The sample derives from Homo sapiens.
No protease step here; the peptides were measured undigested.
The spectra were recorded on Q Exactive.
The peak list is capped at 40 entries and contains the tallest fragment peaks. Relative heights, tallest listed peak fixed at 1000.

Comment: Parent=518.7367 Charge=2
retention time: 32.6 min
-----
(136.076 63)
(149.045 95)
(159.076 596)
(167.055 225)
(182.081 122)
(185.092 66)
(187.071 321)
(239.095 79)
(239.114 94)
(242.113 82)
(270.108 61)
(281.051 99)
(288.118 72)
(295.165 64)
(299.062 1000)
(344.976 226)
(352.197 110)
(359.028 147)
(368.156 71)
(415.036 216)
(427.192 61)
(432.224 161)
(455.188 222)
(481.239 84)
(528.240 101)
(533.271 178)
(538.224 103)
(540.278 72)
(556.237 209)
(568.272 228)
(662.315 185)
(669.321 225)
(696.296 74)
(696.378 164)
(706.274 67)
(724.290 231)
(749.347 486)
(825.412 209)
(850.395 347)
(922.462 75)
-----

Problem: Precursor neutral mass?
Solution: From (m/z − 1.00728) × 2 we get 1035.459 Da.

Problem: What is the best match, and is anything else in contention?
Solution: DATSETHIY
ID confidence: very high, 99%

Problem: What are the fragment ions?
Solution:
y1: 182.081
y2: 295.165
y3: 432.224
y4: 533.271
y5: 662.315
y6: 749.347
y7: 850.395
b2: 187.071
b3: 288.118
b3-H2O: 270.108
b7-H2O: 724.290
a2: 159.076
internal THI: 352.197
internal ETH: 368.156
internal SETH: 455.188
internal ETHI: 481.239
immonium Y: 136.076